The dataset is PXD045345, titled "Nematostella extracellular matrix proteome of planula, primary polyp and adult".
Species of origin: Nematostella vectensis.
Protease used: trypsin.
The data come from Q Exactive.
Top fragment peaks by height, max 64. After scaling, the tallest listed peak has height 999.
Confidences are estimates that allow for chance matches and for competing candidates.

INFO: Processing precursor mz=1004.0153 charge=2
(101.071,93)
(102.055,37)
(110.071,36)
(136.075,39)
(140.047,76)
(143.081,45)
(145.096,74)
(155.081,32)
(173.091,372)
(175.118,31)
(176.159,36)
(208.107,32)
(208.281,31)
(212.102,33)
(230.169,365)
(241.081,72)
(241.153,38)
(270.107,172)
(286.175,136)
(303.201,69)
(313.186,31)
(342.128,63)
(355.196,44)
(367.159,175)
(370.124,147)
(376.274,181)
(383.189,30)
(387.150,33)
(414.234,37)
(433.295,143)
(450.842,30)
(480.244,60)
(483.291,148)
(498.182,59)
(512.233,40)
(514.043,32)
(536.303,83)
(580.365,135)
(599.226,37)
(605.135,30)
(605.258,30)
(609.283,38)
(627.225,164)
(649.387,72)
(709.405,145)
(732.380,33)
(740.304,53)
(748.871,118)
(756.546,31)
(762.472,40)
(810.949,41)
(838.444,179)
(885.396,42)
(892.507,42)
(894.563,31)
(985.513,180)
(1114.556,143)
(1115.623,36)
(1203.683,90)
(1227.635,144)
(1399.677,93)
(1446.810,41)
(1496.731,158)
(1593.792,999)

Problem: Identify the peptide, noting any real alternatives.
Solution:
1. TALQPPGDIEFEEFGK[TMT6plex] - 0.99

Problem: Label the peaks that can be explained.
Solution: immonium Q 101.071 | immonium E 102.055 | a(2) 145.096 | b(2)-H2O 155.081 | b(2) 173.091 | tag ion 230.169 | internal PGD 270.107 | b(3) 286.175 | internal ALQ 313.186 | internal PPGD 367.159 | y(1) 376.274 | internal PGDI 383.189 | b(4) 414.234 | y(2) 433.295 | internal PPGDI 480.244 | internal PGDIE 512.233 | y(3) 580.365 | internal PPGDIE 609.283 | y(4) 709.405 | y(11)++ 748.871 | y(5) 838.444 | y(6) 985.513 | y(7) 1114.556 | y(8) 1227.635 | y(10) 1399.677 | y(11) 1496.731 | y(12) 1593.792

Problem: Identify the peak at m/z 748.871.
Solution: The peak at m/z 748.871 belongs to y(11)++, i.e. the last 11 residues (PGDIEFEEFGK), charge 2+.